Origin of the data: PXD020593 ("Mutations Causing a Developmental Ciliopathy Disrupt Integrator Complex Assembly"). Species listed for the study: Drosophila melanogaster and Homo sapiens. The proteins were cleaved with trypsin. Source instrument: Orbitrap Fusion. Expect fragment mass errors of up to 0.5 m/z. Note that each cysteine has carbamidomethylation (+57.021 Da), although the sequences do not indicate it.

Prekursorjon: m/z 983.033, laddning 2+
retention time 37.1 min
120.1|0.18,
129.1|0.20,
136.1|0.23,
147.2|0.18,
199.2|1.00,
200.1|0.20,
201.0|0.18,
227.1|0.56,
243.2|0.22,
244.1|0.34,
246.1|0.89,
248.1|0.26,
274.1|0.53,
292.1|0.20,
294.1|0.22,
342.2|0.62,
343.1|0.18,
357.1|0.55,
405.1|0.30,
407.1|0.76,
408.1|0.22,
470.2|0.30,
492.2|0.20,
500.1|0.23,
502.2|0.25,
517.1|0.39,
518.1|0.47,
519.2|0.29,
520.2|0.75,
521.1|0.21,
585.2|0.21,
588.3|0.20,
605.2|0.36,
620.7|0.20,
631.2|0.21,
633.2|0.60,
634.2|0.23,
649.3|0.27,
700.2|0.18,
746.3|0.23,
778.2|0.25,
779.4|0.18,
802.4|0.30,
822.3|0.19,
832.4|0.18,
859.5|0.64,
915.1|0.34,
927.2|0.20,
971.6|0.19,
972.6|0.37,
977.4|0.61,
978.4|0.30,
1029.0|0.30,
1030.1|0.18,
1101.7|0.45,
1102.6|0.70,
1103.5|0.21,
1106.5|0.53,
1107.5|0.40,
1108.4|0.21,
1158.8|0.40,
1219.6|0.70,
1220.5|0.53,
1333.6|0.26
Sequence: LIDAGYIIEAQELELFK
Confidence: very high
PTMs: none
Elemental formula: C92H145N19O28
Calculated mass: 1964.0506 Da
Share of listed intensity explained: 44%
Bond coverage: 11 of 16
Protein match: DNA-directed RNA polymerase I subunit RPA1 (RpI1, P91875)
Location: 127-143
Measured neutral mass: 1964.051 Da
Order not shown by the fragments: A4-G5, A10-E12, L13-E14
What each peak is: imm F 120.1; y1-H2O 129.1; imm Y 136.1; y1 147.2; a2 199.2; b2 227.1; y2 294.1; b3 342.2; y3 407.1; y3 13C 408.1; b5 470.2; a6 605.2; b6 633.2; b6 13C 634.2; y5 649.3; b7 746.3; b8 859.5; y8 977.4; y8 13C 978.4; y9 1106.5; y9 13C 1107.5; y10 1219.6; y10 13C 1220.5